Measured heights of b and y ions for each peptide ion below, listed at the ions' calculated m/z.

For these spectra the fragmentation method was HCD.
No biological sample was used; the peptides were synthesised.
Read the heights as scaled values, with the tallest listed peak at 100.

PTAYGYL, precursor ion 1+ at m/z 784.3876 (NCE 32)
[132.102, 2] y1;
[199.108, 23] b2;
[270.145, 100] b3;
[295.165, 24] y2;
[352.187, 14] y3;
[433.208, 54] b4;
[490.230, 43] b5;
[515.250, 28] y4;
[586.287, 12] y5;
[653.293, 68] b6;
[687.335, 4] y6

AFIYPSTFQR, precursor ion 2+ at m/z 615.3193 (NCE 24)
[219.113, 36] b2;
[332.197, 50] b3;
[368.193, 21] y6++;
[449.725, 19] y7++;
[495.260, 7] b4;
[506.267, 2] y8++;
[638.326, 4] y5;
[735.378, 100] y6;
[898.442, 39] y7;
[1011.526, 12] y8

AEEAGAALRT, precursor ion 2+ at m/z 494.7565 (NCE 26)
[201.087, 90] b2;
[276.167, 11] y2;
[330.130, 34] b3;
[389.251, 21] y3;
[401.167, 8] b4;
[458.188, 6] b5;
[460.288, 42] y4;
[531.325, 18] y5;
[588.346, 88] y6;
[659.383, 77] y7;
[788.426, 100] y8

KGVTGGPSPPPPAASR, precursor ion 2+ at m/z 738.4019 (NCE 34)
[175.119, 10] y1;
[186.124, 6] b2;
[285.192, 15] b3;
[333.188, 3] y3;
[386.240, 11] b4;
[396.722, 21] y8++;
[439.740, 3] b10++;
[443.261, 11] b5;
[500.283, 21] b6;
[501.278, 14] y5;
[598.331, 28] y6;
[684.367, 18] b8;
[695.383, 40] y7;
[781.420, 6] b9;
[792.436, 100] y8;
[878.473, 8] b10;
[879.468, 14] y9;
[976.521, 65] y10;
[1033.542, 32] y11;
[1072.579, 3] b12;
[1090.564, 59] y12;
[1143.616, 3] b13;
[1191.612, 42] y13;
[1290.680, 5] y14;
[1347.702, 13] y15

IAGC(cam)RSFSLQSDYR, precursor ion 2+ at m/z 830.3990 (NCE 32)
[175.119, 10] y1;
[185.128, 2] b2;
[242.150, 1] b3;
[338.182, 100] y2;
[453.209, 2] y3;
[540.241, 2] y4;
[558.282, 4] b5;
[668.300, 3] y5;
[738.338, 2] y12++;
[773.857, 1] y13++;
[781.384, 3] y6;
[792.382, 2] b7;
[868.416, 6] y7;
[879.414, 2] b8;
[992.498, 3] b9;
[1015.484, 5] y8;
[1102.516, 10] y9;
[1120.557, 4] b10;
[1207.589, 1] b11;
[1322.616, 75] b12;
[1485.679, 3] b13

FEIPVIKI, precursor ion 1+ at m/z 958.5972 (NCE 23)
[260.197, 7] y2;
[277.118, 6] b2;
[373.281, 9] y3;
[390.202, 12] b3;
[487.255, 5] b4;
[569.402, 100] y5;
[586.324, 46] b5;
[682.486, 32] y6;
[699.408, 75] b6;
[827.503, 14] b7

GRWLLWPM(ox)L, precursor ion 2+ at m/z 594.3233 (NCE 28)
[132.102, 1] y1;
[214.130, 2] b2;
[279.137, 7] y2;
[376.190, 84] y3;
[406.732, 3] b6++;
[455.258, 10] b7++;
[513.293, 5] b4;
[528.776, 3] b8++;
[626.377, 28] b5;
[812.457, 100] b6;
[1056.545, 3] b8

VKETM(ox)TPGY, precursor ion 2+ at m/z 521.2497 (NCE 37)
[182.081, 43] y1;
[228.171, 12] b2;
[239.103, 15] y2;
[303.152, 2] b5++;
[336.155, 100] y3;
[353.676, 3] b6++;
[357.213, 10] b3;
[437.203, 15] y4;
[458.261, 5] b4;
[605.296, 8] b5;
[706.344, 16] b6;
[860.418, 11] b8;
[942.424, 5] y8